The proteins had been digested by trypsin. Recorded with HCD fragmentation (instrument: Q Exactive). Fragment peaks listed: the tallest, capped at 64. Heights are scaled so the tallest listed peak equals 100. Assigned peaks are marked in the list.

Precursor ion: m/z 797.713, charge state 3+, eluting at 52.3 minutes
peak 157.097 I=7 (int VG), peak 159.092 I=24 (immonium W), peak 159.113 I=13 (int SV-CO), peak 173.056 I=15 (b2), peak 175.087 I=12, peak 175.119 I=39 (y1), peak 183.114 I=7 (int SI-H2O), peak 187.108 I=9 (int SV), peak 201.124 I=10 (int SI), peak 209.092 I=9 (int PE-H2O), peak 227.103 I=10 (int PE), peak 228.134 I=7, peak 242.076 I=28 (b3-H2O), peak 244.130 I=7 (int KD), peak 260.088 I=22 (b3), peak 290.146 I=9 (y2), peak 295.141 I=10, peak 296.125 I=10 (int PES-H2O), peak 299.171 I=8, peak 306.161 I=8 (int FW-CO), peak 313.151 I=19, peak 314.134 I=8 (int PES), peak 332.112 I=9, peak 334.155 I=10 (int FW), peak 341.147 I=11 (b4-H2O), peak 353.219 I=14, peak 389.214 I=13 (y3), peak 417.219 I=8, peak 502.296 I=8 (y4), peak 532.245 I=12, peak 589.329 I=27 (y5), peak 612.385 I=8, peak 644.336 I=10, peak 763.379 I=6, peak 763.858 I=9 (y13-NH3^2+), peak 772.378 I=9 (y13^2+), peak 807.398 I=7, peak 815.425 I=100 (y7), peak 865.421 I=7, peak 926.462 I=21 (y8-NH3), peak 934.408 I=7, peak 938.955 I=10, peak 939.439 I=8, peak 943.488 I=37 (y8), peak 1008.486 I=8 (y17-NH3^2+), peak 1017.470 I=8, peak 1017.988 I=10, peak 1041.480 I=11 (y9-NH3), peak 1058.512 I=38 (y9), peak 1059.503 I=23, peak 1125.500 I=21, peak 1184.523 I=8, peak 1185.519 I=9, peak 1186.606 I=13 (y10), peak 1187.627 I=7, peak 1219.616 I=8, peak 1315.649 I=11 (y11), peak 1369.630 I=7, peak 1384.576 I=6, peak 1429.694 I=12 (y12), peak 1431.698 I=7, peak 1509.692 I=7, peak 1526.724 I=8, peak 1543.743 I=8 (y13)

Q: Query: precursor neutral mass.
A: 2390.117 Da; that is (m/z − 1.00728) times 3.

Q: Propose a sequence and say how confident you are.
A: GDSVGVFWNNEKDQPESIVDR
Confidence in the match: 0.99

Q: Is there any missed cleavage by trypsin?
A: 1 altogether: after K12.

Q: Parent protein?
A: Eukaryotic translation initiation factor 3 subunit B (PRT1, A0A175VUQ0), residues 176 to 196.

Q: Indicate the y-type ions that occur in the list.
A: y1, y2, y3, y4, y5, y7, y8, y9, y10, y11, y12 and y13.